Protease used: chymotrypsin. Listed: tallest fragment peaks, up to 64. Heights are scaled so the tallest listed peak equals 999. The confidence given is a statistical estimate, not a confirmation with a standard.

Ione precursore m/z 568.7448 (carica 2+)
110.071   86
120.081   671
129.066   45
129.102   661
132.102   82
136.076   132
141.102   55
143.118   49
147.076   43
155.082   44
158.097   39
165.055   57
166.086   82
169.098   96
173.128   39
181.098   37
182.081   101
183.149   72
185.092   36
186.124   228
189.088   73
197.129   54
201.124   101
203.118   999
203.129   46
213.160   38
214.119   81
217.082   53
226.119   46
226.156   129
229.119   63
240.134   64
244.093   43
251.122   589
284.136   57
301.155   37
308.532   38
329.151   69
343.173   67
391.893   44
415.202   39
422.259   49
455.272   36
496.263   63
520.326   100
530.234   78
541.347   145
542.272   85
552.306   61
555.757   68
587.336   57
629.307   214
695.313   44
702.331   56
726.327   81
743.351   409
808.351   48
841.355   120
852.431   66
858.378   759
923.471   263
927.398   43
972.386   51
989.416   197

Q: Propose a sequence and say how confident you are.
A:
1) FMDNSGRFY (confidence 0.99)

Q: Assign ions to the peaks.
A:
120.08  Imm-F
136.08  Imm-Y
182.08  y(1)+
251.12  a(2)+
329.15  y(2)+
542.27  y(4)+
629.31  y(5)+
726.33  y(6)-NH3+
743.35  y(6)+
808.35  b(7)+
841.36  y(7)-NH3+
858.38  y(7)+
972.39  y(8)-NH3+
989.42  y(8)+

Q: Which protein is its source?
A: Cubilin (clec-41, P90732), residues 306 to 314.

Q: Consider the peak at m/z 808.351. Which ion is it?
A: The signal at m/z 808.351 is annotated b(7)+: the first 7 residues (FMDNSGR), charge 1+.